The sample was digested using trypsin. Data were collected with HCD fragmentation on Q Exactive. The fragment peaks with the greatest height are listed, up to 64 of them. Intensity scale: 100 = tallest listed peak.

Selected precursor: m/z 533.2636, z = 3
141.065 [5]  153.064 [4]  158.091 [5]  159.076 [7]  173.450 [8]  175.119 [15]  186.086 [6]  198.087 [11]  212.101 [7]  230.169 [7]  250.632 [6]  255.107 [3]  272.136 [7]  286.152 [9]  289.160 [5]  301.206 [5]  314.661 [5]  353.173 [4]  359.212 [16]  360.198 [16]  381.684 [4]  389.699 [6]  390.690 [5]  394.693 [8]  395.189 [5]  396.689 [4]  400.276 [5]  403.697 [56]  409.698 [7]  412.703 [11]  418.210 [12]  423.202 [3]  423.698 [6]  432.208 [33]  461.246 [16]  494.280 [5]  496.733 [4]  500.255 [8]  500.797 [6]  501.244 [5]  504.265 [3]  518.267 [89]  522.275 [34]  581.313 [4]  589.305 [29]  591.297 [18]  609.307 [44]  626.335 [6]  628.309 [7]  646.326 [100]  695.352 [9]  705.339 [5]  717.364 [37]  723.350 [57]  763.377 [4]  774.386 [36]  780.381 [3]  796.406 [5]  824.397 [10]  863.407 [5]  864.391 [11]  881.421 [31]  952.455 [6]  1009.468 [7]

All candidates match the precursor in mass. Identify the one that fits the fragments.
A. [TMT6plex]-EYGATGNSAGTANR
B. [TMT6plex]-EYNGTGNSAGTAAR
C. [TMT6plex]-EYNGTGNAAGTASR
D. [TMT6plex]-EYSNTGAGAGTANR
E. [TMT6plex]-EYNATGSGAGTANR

D ([TMT6plex]-EYSNTGAGAGTANR). b and y ions with a match: 9 for A, 3 for B, 3 for C, 17 for D and 11 for E.

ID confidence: confident
Matched peaks:
175.119 y1
289.160 y2
360.198 y3
461.246 y4
518.267 y5
589.305 y6
646.326 y7
717.364 y8
774.386 y9
359.212 b1
522.275 b2
609.307 b3
723.350 b4
824.397 b5
881.421 b6
952.455 b7
1009.468 b8
158.091 y1-NH3
272.136 y2-NH3
500.255 y5-H2O
501.244 y5-NH3
250.632 y5-H2O^2
286.152 y6-H2O^2
628.309 y7-H2O
314.661 y7-H2O^2
504.265 b2-H2O
591.297 b3-H2O
705.339 b4-H2O
863.407 b6-H2O
864.391 b6-NH3
494.280 a2
581.313 a3
695.352 a4
796.406 a5
141.065 int(TG-H2O)
159.076 int(TG)
186.086 int(AN)
230.169 whole tag